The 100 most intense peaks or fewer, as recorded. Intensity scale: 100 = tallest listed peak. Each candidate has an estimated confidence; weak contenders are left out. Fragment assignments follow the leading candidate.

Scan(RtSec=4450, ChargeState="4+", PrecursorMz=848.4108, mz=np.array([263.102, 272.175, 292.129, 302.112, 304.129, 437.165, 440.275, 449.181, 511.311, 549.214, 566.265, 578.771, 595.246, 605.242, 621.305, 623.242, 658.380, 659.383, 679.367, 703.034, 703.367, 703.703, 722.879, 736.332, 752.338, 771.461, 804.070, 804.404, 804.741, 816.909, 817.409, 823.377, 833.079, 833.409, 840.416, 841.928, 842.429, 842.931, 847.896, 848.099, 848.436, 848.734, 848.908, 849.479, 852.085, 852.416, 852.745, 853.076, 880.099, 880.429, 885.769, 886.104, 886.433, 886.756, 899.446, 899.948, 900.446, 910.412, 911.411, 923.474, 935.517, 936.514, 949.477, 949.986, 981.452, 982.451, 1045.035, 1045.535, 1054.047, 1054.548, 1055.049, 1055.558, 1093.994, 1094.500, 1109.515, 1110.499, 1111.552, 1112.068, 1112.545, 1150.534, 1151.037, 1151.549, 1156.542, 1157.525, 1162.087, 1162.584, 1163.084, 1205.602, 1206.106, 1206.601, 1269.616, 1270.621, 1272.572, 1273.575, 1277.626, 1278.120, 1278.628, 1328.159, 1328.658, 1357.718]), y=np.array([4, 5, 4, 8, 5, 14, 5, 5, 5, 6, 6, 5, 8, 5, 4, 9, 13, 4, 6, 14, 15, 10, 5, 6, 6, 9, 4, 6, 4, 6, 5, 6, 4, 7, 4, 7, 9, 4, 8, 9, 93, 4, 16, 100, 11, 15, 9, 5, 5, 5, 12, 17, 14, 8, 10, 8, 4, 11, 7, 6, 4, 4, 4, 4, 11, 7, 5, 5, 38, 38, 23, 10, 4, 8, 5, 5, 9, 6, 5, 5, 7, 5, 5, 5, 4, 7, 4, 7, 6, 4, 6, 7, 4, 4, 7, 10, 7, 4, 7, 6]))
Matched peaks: 263.102 is int. FD; 302.112 is int. DW; 304.129 is b3-H2O; 437.165 is b4; 440.275 is y3; 449.181 is int. FDW; 511.311 is y4; 595.246 is a5; 605.242 is b5-H2O; 623.242 is b5; 658.380 is y5; 659.383 is y5 M+1; 679.367 is y12++; 703.034 is y19+++; 703.367 is y19+++ M+1; 703.703 is y19+++ M+2; 722.879 is y13++; 736.332 is b6; 771.461 is y6; 804.070 is y22+++; 804.404 is y22+++ M+1; 804.741 is y22+++ M+2; 833.079 is y23+++; 833.409 is y23+++ M+1; 841.928 is y15++; 842.429 is y15++ M+1; 842.931 is y15++ M+2; 852.085 is y24+++; 852.416 is y24+++ M+1; 852.745 is y24+++ M+2; 853.076 is y24+++ M+3; 885.769 is y25+++; 886.104 is y25+++ M+1; 886.433 is y25+++ M+2; 899.446 is y16++; 899.948 is y16++ M+1; 900.446 is y16++ M+2; 923.474 is y26+++; 1045.035 is y19-H2O++; 1045.535 is y19-H2O++ M+1; 1054.047 is y19++; 1054.548 is y19++ M+1; 1055.049 is y19++ M+2; 1055.558 is y19++ M+3; 1109.515 is b21++; 1111.552 is y20++; 1162.087 is y21++; 1162.584 is y21++ M+1; 1163.084 is y21++ M+2; 1205.602 is y22++; 1206.106 is y22++ M+1; 1206.601 is y22++ M+2; 1277.626 is y24++; 1278.120 is y24++ M+1; 1278.628 is y24++ M+2; 1328.159 is y25++; 1328.658 is y25++ M+1; 1357.718 is y12
Rank 1: SSFDWLTGSSTDPLVDHTSPSSDSLLFAHKR
Posterior probability: 99%
Mods: none
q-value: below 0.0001
Protein: DNA-dependent protein kinase catalytic subunit (PRKDC, P78527)
Species: Homo sapiens
Neutral mass: 3389.614 Da
Residues the ladder does not order: S1-D4, P13-V15, H17-T18, P20-S21, S22-L25, H29-R31
Probable second peptide in the scan: AFNTDHQTQLLYQASAMMVESR (3+), giving 621.305 is y5; 752.338 is y6; 823.377 is y7; 910.412 is y8; 981.452 is y9; 1156.542 is b10; 1269.616 is b11; 1272.572 is y11

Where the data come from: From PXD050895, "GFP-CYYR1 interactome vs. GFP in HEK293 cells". Species: Homo sapiens. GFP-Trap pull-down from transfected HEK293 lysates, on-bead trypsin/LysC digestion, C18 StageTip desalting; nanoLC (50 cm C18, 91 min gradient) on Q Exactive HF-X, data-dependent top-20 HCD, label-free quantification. The sample: strain: HEK293; material: cell lysate; extract: GFP-Trap affinity pull-down. Proteolysis: trypsin. Precursors were fragmented using HCD; instrument: Q Exactive HF-X.